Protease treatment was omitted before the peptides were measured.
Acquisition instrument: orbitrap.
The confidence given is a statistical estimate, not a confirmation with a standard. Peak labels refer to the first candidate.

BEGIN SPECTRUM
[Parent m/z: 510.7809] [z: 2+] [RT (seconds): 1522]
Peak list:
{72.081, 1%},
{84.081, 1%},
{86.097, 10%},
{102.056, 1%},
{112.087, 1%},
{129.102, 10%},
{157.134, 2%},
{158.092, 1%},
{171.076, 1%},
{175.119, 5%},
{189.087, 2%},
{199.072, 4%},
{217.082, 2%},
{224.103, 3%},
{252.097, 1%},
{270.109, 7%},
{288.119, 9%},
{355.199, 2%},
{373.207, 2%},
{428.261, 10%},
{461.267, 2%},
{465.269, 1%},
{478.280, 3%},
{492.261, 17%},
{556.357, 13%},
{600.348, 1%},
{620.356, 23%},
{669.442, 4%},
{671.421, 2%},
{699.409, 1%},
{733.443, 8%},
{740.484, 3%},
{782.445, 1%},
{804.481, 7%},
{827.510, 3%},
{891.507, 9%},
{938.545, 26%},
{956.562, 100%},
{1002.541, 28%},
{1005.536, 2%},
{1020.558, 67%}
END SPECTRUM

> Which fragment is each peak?
175.119 is y(1) +R; 492.261 is y(4) +GM(+15.99)I; 620.356 is y(5) +K; 733.443 is y(6) +I; 804.481 is y(7) +A; 891.507 is y(8) +S; 217.082 is b(2) +ES; 288.119 is b(3) +A; 158.092 is y(1)-NH3; 428.261 is y(4)-CH4SO; 556.357 is y(5)-CH4SO; 669.442 is y(6)-CH4SO; 740.484 is y(7)-CH4SO; 827.510 is y(8)-CH4SO; 199.072 is b(2)-H2O; 270.109 is b(3)-H2O; 782.445 is b(8)-CH4SO; 102.056 is a(1); 189.087 is a(2); 1020.558 is prec; 84.081 is K-NH3 immonium; 86.097 is L/I immonium; 112.087 is R-NH3 immonium

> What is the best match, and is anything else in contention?
1. ESAIKGM(+15.99)IR | 0.99

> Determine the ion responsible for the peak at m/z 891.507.
m/z 891.507 is identified as y(8), representing the last 8 residues (SAIKGMIR), charge 1+.

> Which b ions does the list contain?
b2 and b3.

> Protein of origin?
Gamma-aminobutyric acid receptor subunit alpha-3 (GABRA3, P34903), residues 482 to 490.